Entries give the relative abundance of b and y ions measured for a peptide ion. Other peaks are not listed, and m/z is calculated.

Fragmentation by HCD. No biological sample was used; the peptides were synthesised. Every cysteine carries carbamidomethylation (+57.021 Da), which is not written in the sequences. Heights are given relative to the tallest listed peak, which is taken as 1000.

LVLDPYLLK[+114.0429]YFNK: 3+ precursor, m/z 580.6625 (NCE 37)
147.113   230 y1, 213.160   860 b2
261.156   590 y2, 326.244   40 b3
407.216   30 y5²⁺, 408.224   530 y3
441.271   150 b4, 463.758   50 y6²⁺
520.300   60 y7²⁺, 538.324   100 b5
571.287   910 y4, 601.832   40 y8²⁺
650.358   460 y9²⁺, 701.387   160 b6
707.872   30 y10²⁺, 813.425   990 y5
926.509   1000 y6, 1039.594   930 y7
1202.657   330 y8, 1299.710   270 y9
1414.737   60 y10

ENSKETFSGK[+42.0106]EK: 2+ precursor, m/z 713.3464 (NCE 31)
147.113   210 y1, 244.093   70 b2
276.155   110 y2, 503.282   260 y4
548.288   200 y9²⁺, 588.262   70 b5
590.314   430 y5, 591.804   300 y10²⁺
648.825   200 y11²⁺, 689.310   80 b6
737.383   350 y6, 838.430   910 y7
967.473   1000 y8, 1095.568   220 y9
1182.600   220 y10

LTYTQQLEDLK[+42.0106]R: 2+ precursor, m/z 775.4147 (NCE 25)
175.119   280 y1, 215.139   260 b2
345.224   220 y2, 378.202   90 b3
408.235   10 y6²⁺, 458.309   230 y3
472.264   10 y7²⁺, 479.250   250 b4
536.293   160 y8²⁺, 573.336   530 y4
586.817   230 y9²⁺, 607.309   200 b5
668.349   970 y10²⁺, 702.378   920 y5
718.873   210 y11²⁺, 735.367   250 b6
815.462   970 y6, 848.451   180 b7
943.521   1000 y7, 977.494   100 b8
1071.579   620 y8, 1092.521   80 b9
1172.627   780 y9, 1205.605   40 b10
1335.690   370 y10, 1375.710   60 b11
1436.738   30 y11

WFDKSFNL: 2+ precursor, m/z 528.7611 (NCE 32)
132.102   480 y1, 246.145   320 y2
334.155   160 b2, 393.213   30 y3
449.182   100 b3, 463.214   60 b7²⁺
480.245   40 y4, 577.277   60 b4
608.340   260 y5, 664.309   110 b5
723.367   1000 y6, 811.377   130 b6
870.436   970 y7, 925.420   120 b7

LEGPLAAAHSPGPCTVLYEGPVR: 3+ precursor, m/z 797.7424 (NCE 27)
175.119   64 y1, 243.134   539 b2
300.155   154 b3, 360.687   38 y6²⁺
371.240   64 y3, 397.208   51 b4
417.229   38 y7²⁺, 428.262   436 y4
474.251   13 b10²⁺, 510.292   38 b5
551.288   38 b12²⁺, 557.304   346 y5
581.329   128 b6, 599.814   26 b13²⁺
645.829   179 y11²⁺, 652.366   64 b7
674.340   51 y12²⁺, 679.830   64 b14²⁺
720.367   910 y6, 722.866   385 y13²⁺
730.354   141 b15²⁺, 766.382   256 y14²⁺
779.888   154 b16²⁺, 833.452   885 y7
834.912   128 y15²⁺, 836.430   128 b17²⁺
860.462   90 b9, 870.430   167 y16²⁺
905.949   461 y17²⁺, 917.961   51 b18²⁺
932.520   231 y8, 941.467   397 y18²⁺
947.495   115 b10, 982.483   26 b19²⁺
998.009   141 y19²⁺, 1010.993   38 b20²⁺
1033.568   205 y9, 1046.536   205 y20²⁺
1059.520   13 b21²⁺, 1075.047   1000 y21²⁺
1101.569   103 b12, 1139.568   167 y22²⁺
1193.598   51 y10, 1290.651   38 y11
1347.673   26 y12, 1358.652   13 b14
1444.725   218 y13, 1531.757   77 y14
1668.816   26 y15

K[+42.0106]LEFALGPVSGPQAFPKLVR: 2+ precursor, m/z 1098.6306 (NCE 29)
175.119   200 y1, 274.187   70 y2
284.197   350 b2, 387.271   80 y3
413.239   440 b3, 560.308   160 b4
600.348   60 y11²⁺, 612.419   520 y5
631.345   370 b5, 698.409   110 y13²⁺
726.920   210 y14²⁺, 744.429   180 b6
759.488   100 y6, 783.462   160 y15²⁺
801.451   130 b7, 818.980   80 y16²⁺
830.525   30 y7, 892.515   80 y17²⁺
957.036   100 y18²⁺, 997.572   70 b9
1013.578   60 y19²⁺, 1055.636   240 y9
1084.604   20 b10, 1112.657   360 y10
1199.690   390 y11, 1298.758   30 y12
1395.811   700 y13, 1452.832   1000 y14
1565.916   350 y15, 1584.842   30 b15
1784.022   30 y17

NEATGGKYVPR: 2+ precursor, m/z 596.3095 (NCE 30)
175.119   220 y1, 244.093   1000 b2
272.172   280 y2, 315.130   350 b3
371.240   90 y3, 416.178   80 b4
439.248   240 y8²⁺, 474.767   500 y9²⁺
534.303   210 y4, 539.288   150 y10²⁺
662.398   100 y5, 719.420   160 y6
776.441   590 y7, 877.489   600 y8
948.526   630 y9

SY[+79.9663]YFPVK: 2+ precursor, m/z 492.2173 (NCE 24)
147.113   430 y1, 246.181   90 y2
331.069   910 b2, 343.234   1000 y3
490.302   360 y4, 494.132   740 b3
641.201   370 b4, 653.366   800 y5
738.253   110 b5, 837.322   70 b6
896.395   180 y6